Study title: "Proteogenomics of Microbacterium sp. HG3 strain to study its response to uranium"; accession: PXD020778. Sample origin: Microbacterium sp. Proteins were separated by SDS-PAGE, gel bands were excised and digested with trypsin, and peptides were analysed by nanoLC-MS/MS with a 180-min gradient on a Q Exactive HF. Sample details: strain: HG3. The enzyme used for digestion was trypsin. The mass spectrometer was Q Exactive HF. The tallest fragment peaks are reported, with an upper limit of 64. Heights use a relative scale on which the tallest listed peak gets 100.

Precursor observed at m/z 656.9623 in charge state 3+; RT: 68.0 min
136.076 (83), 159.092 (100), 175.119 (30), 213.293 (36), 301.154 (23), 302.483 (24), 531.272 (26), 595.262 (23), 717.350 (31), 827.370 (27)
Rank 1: AFHGEVEGPYTWWSM(ox)R 0.60
Observed mass: 1967.865 Da
Marked peaks: 175.12 = y1, 595.26 = y4, 827.37 = b8, 717.35 = y5-CH4SO, 136.08 = Imm-Y, 159.09 = Imm-W